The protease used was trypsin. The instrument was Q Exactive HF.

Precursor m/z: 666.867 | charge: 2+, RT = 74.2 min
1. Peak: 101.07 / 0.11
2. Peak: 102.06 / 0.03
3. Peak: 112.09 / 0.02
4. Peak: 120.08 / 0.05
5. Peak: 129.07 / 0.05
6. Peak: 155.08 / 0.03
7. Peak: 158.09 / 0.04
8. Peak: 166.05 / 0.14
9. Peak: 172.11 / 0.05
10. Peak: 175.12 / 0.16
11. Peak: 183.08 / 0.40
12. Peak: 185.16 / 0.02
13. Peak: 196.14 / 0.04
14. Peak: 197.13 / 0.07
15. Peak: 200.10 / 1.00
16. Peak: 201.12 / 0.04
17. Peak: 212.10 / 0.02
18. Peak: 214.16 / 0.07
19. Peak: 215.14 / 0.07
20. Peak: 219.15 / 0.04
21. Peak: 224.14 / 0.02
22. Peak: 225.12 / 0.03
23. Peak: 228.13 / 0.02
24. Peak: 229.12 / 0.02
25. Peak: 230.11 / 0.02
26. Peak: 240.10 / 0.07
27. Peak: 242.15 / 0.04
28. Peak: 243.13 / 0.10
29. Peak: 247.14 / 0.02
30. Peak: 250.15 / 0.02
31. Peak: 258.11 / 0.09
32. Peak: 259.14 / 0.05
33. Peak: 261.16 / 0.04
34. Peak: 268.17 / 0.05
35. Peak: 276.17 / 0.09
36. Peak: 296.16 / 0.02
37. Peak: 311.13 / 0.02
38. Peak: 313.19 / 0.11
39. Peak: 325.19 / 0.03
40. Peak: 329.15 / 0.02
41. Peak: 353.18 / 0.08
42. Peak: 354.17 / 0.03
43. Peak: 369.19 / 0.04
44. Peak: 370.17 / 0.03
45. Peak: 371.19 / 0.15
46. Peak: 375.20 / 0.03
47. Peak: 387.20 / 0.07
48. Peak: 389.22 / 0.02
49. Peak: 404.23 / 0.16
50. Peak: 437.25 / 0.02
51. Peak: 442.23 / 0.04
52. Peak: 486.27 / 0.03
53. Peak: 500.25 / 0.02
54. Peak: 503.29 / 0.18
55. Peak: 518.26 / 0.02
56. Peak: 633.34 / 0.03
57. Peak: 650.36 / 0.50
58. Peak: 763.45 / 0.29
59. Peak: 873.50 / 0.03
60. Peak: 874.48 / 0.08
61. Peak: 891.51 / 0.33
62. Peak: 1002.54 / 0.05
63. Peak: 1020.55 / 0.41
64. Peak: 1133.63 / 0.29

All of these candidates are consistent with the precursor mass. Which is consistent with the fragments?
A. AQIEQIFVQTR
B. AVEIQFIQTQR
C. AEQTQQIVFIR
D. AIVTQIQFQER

Answer: A, AQIEQIFVQTR. Matched b and y ions stand at 12 for A, 2 for B, 2 for C and 1 for D.

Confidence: very strong, 99%
Peak annotations:
immonium Q 101.07
immonium E 102.06
immonium R-NH3 112.09
immonium F 120.08
y1-NH3+ 158.09
a2+ 172.11
y1+ 175.12
b2-NH3+ 183.08
b2+ 200.10
int QT-H2O 212.10
int QI-CO 214.16
int IE-CO 215.14
int FV-CO 219.15
int IE-H2O 225.12
int VQ 228.13
int QT 230.11
int EQ-H2O 240.10
int QI 242.15
int IE 243.13
int FV 247.14
int EQ 258.11
y2-NH3+ 259.14
int IF 261.16
y2+ 276.17
b3-NH3+ 296.16
b3+ 313.19
int QIE-H2O 353.18
int QIE 371.19
int FVQ 375.20
y3-NH3+ 387.20
int QIF 389.22
y3+ 404.23
y7-H2O++ 437.25
b4+ 442.23
y4-NH3+ 486.27
y4+ 503.29
int EQIF 518.26
y5-NH3+ 633.34
y5+ 650.36
y6+ 763.45
y7-H2O+ 873.50
y7-NH3+ 874.48
y7+ 891.51
y8-H2O+ 1002.54
y8+ 1020.55
y9+ 1133.63